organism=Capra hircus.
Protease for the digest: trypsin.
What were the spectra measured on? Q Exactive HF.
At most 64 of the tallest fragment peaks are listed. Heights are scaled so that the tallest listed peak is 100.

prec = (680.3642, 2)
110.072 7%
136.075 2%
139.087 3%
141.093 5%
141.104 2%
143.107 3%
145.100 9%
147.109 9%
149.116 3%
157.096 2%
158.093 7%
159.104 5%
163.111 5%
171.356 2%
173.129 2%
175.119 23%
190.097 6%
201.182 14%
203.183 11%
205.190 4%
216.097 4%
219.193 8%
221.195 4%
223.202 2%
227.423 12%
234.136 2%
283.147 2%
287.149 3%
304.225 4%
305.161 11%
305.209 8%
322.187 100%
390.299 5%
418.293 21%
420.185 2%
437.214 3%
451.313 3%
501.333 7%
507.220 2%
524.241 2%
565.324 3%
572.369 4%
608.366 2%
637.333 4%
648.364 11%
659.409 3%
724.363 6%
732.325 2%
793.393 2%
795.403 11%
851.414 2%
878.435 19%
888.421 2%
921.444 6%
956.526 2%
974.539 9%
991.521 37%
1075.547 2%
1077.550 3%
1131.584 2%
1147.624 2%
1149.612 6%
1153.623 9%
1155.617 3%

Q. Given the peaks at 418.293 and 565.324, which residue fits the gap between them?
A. Gap of 147.031 observed, consistent with residue mass 147.035 for methionine (M) with oxidation.

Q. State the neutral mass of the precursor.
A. The neutral mass is 1358.714 Da, from (m/z − 1.00728) × 2.

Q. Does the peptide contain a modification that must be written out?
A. Yes: an iTRAQ 8-plex tag on the N-terminus and oxidation on M2.

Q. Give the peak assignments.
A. 158.093 -> y1-17; 175.119 -> y1; 305.161 -> y2-17; 322.187 -> y2; 390.299 -> a1; 418.293 -> b1; 420.185 -> y3-17; 437.214 -> y3; 501.333 -> b2-64; 507.220 -> y4-17; 524.241 -> y4; 565.324 -> b2; 572.369 -> b3-64; 608.366 -> a3; 637.333 -> y5; 648.364 -> precursor-64(2+); 724.363 -> y6; 795.403 -> y7; 878.435 -> y8-64; 974.539 -> b7-64

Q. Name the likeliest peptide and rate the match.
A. (itraq8)-LM(ox)ASLSDFR
Assignment confidence: high, 99%
Other possibilities: nothing close

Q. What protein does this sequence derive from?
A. Transforming growth factor beta-1-induced transcript 1 protein (TGFB1I1, A0A8C2RAE5), residues 288 to 296.